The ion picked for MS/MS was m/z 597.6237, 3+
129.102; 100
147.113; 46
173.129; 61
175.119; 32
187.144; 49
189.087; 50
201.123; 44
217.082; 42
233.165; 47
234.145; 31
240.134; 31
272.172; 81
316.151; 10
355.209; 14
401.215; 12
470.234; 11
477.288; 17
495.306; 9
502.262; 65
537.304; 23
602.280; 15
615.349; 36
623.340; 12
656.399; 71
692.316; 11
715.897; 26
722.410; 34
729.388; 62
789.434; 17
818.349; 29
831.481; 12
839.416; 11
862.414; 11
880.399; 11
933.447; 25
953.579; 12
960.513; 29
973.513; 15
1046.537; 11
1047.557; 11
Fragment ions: 175.119 is y1 +R, 272.172 is y2 +P, 401.215 is y3 +E, 502.262 is y4 +T, 615.349 is y5 +L, 729.388 is y6 +N, 973.513 is y8 +PF, 217.082 is b2 +SE, 818.349 is b7, 189.087 is a2
Proposed sequence: SETQKEDPFNLTEPR
Estimated confidence: 0.99
Alternatives: -
Elemental formula: C76H119N21O29; Monoisotopic mass: 1789.8483 Da; Bonds covered: 8 of 14; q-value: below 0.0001; From protein: Zinc finger protein 281 (Znf281, Q99LI5); Position in protein: 615-629; Organism: Mus musculus

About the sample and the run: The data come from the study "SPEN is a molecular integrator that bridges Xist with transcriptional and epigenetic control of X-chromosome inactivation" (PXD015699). Biological source: Mus musculus. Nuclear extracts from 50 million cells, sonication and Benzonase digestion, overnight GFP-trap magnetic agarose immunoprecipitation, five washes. Sample conditions: material: nuclear extract; extract: GFP-trap immunoprecipitate. The enzyme used for digestion was trypsin. Setup: Q Exactive HF-X, HCD.